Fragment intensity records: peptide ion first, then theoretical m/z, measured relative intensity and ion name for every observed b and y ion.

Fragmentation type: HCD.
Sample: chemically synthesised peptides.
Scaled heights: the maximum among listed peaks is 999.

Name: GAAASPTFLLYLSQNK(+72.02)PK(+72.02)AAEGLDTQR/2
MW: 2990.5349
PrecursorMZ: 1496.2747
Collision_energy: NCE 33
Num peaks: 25
129.066 31 b2
136.074 28 Y immonium
175.119 156 y1
200.103 95 b3
271.140 43 b4
358.172 42 b5
404.225 414 y3
519.252 171 y4
556.273 29 b7
689.358 397 y6
703.341 73 b8
816.425 86 b9
818.400 125 y7
889.437 206 y8
929.509 54 b10
960.474 222 y9
1092.572 51 b11
1160.591 72 y10
1205.656 37 b12
1257.643 999 y11
1457.759 166 y12
1571.802 137 y13
1699.861 67 y14
1786.893 210 y15
1899.977 92 y16

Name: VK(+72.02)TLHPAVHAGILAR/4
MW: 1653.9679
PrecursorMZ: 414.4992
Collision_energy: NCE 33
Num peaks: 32
175.119 537 y1
201.123 81 b3++
246.156 247 y2
300.192 236 b2
326.195 37 b5++
335.538 30 y10+++
352.538 75 b9+++
359.240 386 y3
369.224 406 y7++
374.721 32 b6++
381.224 62 y11+++
401.239 277 b3
410.240 165 b7++
418.759 95 y8++
454.277 135 y9++
459.774 60 b8++
472.324 179 y4
494.293 35 b14+++
502.804 600 y10++
519.307 79 y14+++
529.346 999 y5
571.333 55 y11++
592.333 30 b11++
600.383 887 y6
651.382 109 b5
678.399 34 y13++
737.442 394 y7
819.472 287 b7
836.510 142 y8
907.547 88 y9
918.541 112 b8
1004.600 320 y10

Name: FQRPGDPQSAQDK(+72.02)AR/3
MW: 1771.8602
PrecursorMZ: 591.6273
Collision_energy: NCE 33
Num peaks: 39
175.119 80 y1
216.621 2 b3++
223.640 7 y3++
246.156 68 y2
276.134 68 b2
281.153 5 y4++
293.658 2 b5++
345.182 28 y5++
351.172 104 b6++
380.701 12 y6++
399.698 57 b7++
424.217 6 y7++
432.235 156 b3
446.272 207 y3
463.728 82 b8++
488.246 4 y8++
507.244 55 b9++
529.288 3 b4
536.773 87 y9++
542.762 18 b10++
561.299 330 y4
586.310 34 b5
606.791 4 b11++
689.358 465 y5
701.337 999 b6
749.374 74 y13++
760.395 334 y6
764.363 4 b13++
798.389 70 b7
813.403 21 y14++
847.427 727 y7
926.448 85 b8
975.485 53 y8
1013.480 22 b9
1072.538 61 y9
1084.517 26 b10
1244.587 3 y11
1327.603 4 b12
1341.639 2 y12

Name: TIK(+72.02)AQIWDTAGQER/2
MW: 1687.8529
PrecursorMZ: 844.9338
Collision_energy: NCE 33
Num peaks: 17
175.119 233 y1
215.139 120 b2
304.162 53 y2
415.255 443 b3
432.220 30 y3
486.292 86 b4
489.242 135 y4
560.279 119 y5
614.351 50 b5
661.326 453 y6
727.435 28 b6
776.353 328 y7
962.433 999 y8
1075.517 485 y9
1203.575 408 y10
1274.612 771 y11
1474.729 201 y12